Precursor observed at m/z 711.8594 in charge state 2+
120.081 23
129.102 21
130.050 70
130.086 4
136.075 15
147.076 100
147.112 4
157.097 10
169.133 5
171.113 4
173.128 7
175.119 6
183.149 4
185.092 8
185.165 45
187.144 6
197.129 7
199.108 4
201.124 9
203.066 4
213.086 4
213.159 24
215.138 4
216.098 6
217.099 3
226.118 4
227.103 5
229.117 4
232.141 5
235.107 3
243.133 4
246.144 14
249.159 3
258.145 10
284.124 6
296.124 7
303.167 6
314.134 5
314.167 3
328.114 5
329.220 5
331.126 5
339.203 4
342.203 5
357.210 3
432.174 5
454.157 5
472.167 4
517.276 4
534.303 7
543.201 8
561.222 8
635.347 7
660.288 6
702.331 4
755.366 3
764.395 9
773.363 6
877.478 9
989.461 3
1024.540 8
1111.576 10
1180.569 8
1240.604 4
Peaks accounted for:
y1 +Q	147.076
y2 +V	246.144
y3 +G	303.167
b2 +VI	213.159
b3 +E	342.203
b7	702.331
b8 +A	773.363
y1-NH3	130.050
y2-NH3	229.117
b8-H2O	755.366
b10-H2O	989.461
a2	185.165
int(GV-CO)	129.102
int(GV)	157.097
int(LG)	171.113
int(SL-CO)	173.128
int(SL)	201.124
int(DS)	203.066
int(IE-CO)	215.138
int(SGA)	216.098
int(FS-H2O)	217.099
int(FS)	235.107
int(IE)	243.133
int(SLG)	258.145
int(DSGA)	331.126
int(SLGV)	357.210
imm. F	120.081
Candidates, best first:
- VIETDSGAFSLGVQ	very strong
Mods: none
Chemical formula: C62H99N15O23
Calculated monoisotopic mass: 1421.7038 Da
Bond coverage: 7 of 13
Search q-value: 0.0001
Cleavage: one end was not made by the enzyme
Order not shown by the fragments: V1-I2, T4-G7, F9-L11

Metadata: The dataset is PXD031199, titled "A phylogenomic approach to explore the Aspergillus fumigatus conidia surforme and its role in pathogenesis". Experimental condition: material: conidial surface peptides (trypsin shaving); medium: potato dextrose agar. Proteins were digested with trypsin. Instrument for these spectra: Q Exactive HF.